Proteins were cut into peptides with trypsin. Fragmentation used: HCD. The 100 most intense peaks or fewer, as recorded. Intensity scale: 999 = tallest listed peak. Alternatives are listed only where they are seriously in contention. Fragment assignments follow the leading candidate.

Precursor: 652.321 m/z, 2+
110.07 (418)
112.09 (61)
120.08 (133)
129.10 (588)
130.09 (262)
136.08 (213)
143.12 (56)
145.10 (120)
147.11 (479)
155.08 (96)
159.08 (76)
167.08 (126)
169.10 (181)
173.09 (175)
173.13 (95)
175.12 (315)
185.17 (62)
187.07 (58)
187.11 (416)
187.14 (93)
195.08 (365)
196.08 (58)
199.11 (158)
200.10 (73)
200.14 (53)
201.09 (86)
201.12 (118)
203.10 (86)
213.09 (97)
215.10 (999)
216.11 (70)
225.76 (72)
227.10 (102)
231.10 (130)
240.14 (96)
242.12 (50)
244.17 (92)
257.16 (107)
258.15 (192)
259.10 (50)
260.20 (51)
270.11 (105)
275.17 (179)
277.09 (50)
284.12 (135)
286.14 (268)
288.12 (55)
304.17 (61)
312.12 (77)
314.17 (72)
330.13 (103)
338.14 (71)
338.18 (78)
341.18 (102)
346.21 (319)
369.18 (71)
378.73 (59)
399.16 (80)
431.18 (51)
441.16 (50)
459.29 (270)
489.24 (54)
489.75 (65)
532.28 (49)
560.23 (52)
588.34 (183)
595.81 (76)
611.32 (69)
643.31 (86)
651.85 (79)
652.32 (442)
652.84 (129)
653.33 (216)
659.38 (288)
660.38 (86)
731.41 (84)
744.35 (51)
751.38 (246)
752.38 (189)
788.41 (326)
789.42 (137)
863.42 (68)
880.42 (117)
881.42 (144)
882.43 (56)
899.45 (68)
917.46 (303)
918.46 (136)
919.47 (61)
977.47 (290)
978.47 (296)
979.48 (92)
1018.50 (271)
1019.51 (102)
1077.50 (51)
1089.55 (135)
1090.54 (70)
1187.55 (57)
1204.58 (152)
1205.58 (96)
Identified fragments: 147.11 -> y1, 275.17 -> y2, 346.21 -> y3, 459.29 -> y4, 588.34 -> y5, 659.38 -> y6, 788.41 -> y7, 917.46 -> y8, 1018.50 -> y9, 1089.55 -> y10, 1204.58 -> y11, 215.10 -> b2, 286.14 -> b3, 129.10 -> y1-H2O, 130.09 -> y1-NH3, 257.16 -> y2-H2O, 899.45 -> y8-H2O, 1187.55 -> y11-NH3, 369.18 -> b4-H2O, 187.11 -> a2, 258.15 -> a3, 643.31 -> parent-H2O++, 270.11 -> int. DAT-H2O, 288.12 -> int. DAT, 312.12 -> int. EEA-H2O, 314.17 -> int. AEL, 330.13 -> int. EEA, 431.18 -> int. ATEE, 216.11 -> b2 13C, 660.38 -> y6 13C, 789.42 -> y7 13C, 918.46 -> y8 13C, 919.47 -> y8 13C2, 1019.51 -> y9 13C, 1205.58 -> y11 13C
Proposed sequence: VDATEEAELAQK, confident
Formula: C54H90N14O23
Theoretical neutral mass: 1302.6303 Da
Precursor neutral mass: 1302.627 Da
Stretches of unproven order: none